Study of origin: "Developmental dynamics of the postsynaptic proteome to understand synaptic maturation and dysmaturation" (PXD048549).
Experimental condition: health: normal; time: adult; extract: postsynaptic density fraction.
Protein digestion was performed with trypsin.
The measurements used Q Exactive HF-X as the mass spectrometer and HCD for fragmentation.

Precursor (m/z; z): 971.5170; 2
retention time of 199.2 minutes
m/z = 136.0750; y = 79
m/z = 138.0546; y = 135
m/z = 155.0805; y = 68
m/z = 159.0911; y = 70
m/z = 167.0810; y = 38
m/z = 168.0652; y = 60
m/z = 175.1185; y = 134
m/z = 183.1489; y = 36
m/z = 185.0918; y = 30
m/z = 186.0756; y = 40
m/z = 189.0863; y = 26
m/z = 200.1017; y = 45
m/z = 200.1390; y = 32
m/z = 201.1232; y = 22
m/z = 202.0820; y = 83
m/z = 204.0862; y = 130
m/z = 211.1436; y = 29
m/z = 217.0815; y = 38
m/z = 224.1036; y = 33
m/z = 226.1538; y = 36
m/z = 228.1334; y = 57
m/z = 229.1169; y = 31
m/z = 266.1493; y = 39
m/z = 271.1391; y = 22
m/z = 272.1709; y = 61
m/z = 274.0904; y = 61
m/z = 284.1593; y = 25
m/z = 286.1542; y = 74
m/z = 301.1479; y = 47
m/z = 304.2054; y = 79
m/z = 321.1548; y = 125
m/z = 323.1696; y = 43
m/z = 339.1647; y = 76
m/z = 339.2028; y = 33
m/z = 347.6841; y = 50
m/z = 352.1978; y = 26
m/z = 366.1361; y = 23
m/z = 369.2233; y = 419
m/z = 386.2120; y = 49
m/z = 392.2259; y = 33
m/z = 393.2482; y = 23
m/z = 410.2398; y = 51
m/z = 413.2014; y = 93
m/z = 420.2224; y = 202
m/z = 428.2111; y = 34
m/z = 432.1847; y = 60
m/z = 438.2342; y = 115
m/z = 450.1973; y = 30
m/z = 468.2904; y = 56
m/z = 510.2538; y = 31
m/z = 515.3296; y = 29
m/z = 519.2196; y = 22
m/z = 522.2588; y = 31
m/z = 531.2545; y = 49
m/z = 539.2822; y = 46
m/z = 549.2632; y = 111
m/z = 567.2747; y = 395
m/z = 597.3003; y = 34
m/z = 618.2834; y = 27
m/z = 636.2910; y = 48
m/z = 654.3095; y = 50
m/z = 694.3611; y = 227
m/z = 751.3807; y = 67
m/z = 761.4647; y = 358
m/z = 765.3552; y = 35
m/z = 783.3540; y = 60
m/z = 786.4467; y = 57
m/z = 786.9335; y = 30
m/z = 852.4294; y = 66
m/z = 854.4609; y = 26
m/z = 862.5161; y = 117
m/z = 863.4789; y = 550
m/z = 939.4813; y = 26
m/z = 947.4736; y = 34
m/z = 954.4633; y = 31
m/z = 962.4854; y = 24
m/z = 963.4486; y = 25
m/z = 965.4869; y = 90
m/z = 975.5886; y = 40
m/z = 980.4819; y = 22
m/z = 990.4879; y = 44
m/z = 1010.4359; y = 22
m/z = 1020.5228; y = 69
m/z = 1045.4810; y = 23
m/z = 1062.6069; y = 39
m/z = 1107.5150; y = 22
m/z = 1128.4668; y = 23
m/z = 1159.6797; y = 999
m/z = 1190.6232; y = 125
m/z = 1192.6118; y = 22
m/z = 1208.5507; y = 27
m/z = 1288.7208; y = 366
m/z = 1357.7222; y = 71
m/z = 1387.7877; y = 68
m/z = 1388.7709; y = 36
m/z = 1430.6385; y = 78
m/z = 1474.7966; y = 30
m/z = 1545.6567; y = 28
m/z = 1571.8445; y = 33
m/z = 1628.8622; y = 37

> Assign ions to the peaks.
175.1185 y1 +R, 272.1709 y2 +P, 369.2233 y3 +P, 468.2904 y4 +V, 761.4647 y7 +PPV, 862.5161 y8 +T, 975.5886 y9 +L, 1159.6797 y11 +PS, 1288.7208 y12 +E, 1387.7877 y13 +V, 786.4467 y15 2+ +PS, 863.4789 y17 2+ +PG, 217.0815 b2 +SE, 654.3095 b7, 783.3540 b8 +E, 352.1978 y3-NH3, 450.1973 b5-H2O, 636.2910 b7-H2O, 189.0863 a2, 155.0805 internal PG, 167.0810 internal PS-H2O, 185.0918 internal PS, 201.1232 internal SL, 229.1169 internal VE, 266.1493 internal PSV-H2O, 284.1593 internal PSV, 339.1647 internal PGPS, 393.2482 internal PPVV, 413.2014 internal PSVE, 438.2342 internal PGPSV, 510.2538 internal PSVEP, 567.2747 internal PGPSVE

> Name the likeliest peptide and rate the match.
SEPGPSVEPSLTPPVVPPR [very high]